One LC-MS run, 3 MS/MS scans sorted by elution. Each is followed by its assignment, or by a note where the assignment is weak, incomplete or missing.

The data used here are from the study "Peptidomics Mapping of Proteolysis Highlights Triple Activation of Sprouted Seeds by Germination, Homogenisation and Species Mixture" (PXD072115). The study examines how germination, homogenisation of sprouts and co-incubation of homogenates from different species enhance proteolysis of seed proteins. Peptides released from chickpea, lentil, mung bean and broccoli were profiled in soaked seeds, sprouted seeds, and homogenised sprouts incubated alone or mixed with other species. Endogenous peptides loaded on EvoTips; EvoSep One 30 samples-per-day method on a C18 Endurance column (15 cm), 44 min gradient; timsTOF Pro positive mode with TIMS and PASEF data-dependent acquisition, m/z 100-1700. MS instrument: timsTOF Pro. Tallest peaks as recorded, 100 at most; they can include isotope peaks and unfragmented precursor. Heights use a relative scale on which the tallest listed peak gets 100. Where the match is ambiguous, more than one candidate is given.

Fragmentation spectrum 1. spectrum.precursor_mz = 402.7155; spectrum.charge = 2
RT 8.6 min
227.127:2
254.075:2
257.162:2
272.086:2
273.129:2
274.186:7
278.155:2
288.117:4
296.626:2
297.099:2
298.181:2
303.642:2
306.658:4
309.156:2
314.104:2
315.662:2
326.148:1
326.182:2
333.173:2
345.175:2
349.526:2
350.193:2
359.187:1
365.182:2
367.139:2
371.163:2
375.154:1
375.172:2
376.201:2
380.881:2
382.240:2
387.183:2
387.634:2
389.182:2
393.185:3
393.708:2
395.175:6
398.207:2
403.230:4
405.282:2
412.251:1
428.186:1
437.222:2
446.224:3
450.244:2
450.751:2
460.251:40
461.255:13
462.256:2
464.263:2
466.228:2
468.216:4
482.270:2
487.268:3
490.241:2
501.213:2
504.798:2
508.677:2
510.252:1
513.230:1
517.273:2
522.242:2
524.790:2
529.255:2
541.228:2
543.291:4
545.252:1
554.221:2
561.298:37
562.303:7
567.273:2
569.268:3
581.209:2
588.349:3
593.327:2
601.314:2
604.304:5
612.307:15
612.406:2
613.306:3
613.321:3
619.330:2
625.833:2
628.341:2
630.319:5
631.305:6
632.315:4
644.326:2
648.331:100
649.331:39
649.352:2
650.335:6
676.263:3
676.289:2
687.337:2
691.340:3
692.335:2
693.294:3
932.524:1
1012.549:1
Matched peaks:
y2	274.186
y4	460.251
y5	561.298
y6	648.331
b4	345.175
y2-17	257.162
y5-18	543.291
y6-17	631.305
y6-18^2	315.662
b6-18	513.230
b7-18	612.307
parent-18^2	393.708
internal TGE	288.117
y4 iso1	461.255
y4 iso2	462.256
y5 iso1	562.303
b7-18 iso1	613.306
y6 iso1	649.331
y6 iso2	650.335
Candidate peptides:
1. GVSTGEVR: 99%
PTMs: none | From protein: Late embryogenesis abundant protein At3g53040-like (LOC101494467, A0A1S2Y0W2) | Organism: Cicer arietinum | Precursor neutral mass: 803.416 Da

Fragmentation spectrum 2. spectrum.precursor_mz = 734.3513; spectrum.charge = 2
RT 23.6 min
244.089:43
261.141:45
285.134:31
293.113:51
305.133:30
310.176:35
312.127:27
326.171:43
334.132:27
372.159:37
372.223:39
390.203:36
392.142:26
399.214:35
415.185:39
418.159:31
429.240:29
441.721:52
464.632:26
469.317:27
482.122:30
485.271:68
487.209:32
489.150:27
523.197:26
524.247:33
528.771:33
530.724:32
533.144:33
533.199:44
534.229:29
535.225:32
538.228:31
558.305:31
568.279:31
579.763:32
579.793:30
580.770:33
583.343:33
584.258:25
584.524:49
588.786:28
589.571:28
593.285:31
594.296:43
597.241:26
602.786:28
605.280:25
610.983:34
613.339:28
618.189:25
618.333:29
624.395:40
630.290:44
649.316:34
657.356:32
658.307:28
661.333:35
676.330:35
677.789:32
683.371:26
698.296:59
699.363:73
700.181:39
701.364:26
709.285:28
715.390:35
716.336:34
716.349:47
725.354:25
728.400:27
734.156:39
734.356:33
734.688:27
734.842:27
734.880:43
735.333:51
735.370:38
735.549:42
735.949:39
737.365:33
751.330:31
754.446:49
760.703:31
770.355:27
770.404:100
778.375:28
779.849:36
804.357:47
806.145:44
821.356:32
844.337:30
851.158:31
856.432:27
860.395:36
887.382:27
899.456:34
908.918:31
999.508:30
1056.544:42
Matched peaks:
y6	597.241
y7	698.296
b4	485.271
b6	699.363
b7	770.404
b10	999.508
b11	1056.544
b11^2	528.771
b12^2	593.285
y8-18	751.330
parent-18^2	725.354
Candidate peptides:
1. DKIQDVATGAGEYT: 99%
PTMs: none | From protein: Embryonic protein DC-8-like (LOC101509550, A0A1S2YPX2) | Organism: Cicer arietinum | Precursor neutral mass: 1466.688 Da

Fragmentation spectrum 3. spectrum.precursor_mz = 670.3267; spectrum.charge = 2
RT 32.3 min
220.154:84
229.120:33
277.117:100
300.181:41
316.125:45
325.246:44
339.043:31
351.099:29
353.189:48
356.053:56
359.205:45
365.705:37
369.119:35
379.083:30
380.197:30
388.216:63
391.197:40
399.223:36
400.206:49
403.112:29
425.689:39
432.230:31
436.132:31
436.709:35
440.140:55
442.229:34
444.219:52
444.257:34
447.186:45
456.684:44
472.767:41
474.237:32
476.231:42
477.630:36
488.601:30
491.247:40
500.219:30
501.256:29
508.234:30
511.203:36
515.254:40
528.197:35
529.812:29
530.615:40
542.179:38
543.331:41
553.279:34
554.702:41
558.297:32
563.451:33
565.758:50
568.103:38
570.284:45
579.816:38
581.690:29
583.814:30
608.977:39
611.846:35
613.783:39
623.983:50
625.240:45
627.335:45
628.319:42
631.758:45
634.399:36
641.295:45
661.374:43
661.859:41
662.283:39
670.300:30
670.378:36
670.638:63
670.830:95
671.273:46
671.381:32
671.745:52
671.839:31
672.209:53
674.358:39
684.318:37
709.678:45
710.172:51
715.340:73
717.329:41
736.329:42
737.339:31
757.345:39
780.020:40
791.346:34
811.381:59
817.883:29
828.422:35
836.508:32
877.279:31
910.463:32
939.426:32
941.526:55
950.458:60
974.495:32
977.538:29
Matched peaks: -
Candidate peptides: no confident match
Precursor neutral mass: 1338.639 Da